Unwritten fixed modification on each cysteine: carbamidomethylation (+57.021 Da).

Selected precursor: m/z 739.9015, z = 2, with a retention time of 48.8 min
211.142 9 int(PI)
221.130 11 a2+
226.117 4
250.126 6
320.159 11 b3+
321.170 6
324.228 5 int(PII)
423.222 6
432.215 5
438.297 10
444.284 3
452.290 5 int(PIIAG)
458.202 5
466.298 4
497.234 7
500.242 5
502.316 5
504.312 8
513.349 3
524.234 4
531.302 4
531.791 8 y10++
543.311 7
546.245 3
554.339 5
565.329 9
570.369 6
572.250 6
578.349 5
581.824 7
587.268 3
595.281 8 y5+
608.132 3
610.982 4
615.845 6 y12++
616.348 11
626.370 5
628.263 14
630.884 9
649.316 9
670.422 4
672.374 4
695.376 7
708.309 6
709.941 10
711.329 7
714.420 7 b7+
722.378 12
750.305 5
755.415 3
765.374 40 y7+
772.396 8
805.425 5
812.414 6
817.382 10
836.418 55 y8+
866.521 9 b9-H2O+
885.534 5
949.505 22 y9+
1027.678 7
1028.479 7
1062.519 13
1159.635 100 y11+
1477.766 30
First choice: TFAPIIAGIVSM[Oxidation]DK (very high)
Monoisotopic mass: 1477.7851 Da
Explained intensity: 47%
Backbone bonds with an ion: 7 of 13
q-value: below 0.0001
Residues the ladder does not order: T1-F2, G8-I9, V10-K14

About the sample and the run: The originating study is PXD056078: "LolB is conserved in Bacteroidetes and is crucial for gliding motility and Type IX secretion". Sampled organism(s): Flavobacterium johnsoniae. The protein sample was treated with trypsin for digestion. The spectra were recorded on timsTOF Pro.